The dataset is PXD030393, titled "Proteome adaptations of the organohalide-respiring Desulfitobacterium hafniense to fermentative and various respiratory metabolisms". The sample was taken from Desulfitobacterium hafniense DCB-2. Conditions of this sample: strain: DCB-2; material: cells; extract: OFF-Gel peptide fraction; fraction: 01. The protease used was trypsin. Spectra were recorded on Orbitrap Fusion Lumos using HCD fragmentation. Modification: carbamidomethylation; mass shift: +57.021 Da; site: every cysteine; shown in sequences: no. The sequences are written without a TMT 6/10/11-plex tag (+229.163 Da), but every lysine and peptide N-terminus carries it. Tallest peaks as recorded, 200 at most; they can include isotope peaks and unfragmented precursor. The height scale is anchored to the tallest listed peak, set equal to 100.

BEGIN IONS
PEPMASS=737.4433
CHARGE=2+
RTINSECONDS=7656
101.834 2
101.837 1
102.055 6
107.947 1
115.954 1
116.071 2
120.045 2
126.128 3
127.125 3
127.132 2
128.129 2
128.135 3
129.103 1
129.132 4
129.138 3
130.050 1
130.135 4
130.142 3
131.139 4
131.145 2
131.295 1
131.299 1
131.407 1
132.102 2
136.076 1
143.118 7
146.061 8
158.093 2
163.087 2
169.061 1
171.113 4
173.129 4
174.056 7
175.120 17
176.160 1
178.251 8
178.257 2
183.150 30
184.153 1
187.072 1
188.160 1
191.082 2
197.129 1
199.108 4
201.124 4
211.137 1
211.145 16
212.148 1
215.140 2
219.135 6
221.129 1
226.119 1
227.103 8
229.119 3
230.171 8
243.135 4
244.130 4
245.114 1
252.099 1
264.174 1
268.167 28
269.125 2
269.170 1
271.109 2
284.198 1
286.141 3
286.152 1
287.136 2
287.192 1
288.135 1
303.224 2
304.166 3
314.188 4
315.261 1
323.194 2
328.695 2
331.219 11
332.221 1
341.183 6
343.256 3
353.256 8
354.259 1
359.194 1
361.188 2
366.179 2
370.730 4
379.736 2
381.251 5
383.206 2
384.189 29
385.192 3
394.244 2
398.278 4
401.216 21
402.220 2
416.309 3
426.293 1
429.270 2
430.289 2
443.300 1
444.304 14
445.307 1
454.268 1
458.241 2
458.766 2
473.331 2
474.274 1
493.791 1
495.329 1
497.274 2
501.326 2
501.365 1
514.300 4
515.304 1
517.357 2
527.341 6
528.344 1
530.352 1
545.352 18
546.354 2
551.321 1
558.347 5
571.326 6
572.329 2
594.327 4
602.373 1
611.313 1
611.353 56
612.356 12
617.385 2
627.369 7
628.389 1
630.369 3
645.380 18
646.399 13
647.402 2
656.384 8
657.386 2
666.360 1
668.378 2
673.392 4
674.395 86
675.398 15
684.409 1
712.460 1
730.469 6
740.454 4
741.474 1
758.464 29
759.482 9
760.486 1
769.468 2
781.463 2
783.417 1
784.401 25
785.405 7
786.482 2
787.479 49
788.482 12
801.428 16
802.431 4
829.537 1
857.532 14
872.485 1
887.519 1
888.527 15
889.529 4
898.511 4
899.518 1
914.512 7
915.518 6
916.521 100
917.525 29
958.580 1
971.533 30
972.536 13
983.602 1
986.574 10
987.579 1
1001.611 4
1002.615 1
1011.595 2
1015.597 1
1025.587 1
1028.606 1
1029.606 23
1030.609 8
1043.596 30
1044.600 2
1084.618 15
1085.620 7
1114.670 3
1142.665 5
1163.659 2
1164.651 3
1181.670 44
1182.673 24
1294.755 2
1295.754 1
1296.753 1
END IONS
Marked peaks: 132.102 -> y1 | 219.135 -> y2 | 343.256 -> b1 | 430.289 -> b2 | 558.347 -> b3 | 645.380 -> b4 | 758.464 -> b5 | 857.532 -> b6 | 986.574 -> b7 | 1043.596 -> b8 | 1142.665 -> b9 | 201.124 -> y2-H2O | 627.369 -> b4-H2O | 740.454 -> b5-H2O | 1025.587 -> b8-H2O | 315.261 -> a1 | 530.352 -> a3 | 617.385 -> a4 | 730.469 -> a5 | 829.537 -> a6 | 958.580 -> a7 | 1015.597 -> a8 | 1114.670 -> a9 | 286.141 -> internal VEG | 102.055 -> imm(E) | 230.171 -> tag ion | 126.128 -> reporter | 127.125 -> reporter | 127.132 -> reporter | 128.129 -> reporter | 128.135 -> reporter | 129.132 -> reporter | 129.138 -> reporter | 130.135 -> reporter | 130.142 -> reporter | 131.139 -> reporter | 131.145 -> reporter | 987.579 -> b7 isotope | 1044.600 -> b8 isotope
Putative peptide: LSQSLVEGVLSL [99%]
Modified residues: only the fixed ones
Precursor error: +4.6 ppm
Intensity explained: 16%
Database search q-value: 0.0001
Precursor neutral mass: 1472.872 Da
Order not fixed by the main ion series: none
Likely also present: TLTELELPLGLWPLPER (3+), giving 175.120 -> y1 | 401.216 -> y3 | 444.304 -> b2 | 514.300 -> y4 | 545.352 -> b3 | 611.353 -> y5 | 674.395 -> b4 | 787.479 -> b5 | 916.521 -> b6 | 1029.606 -> b7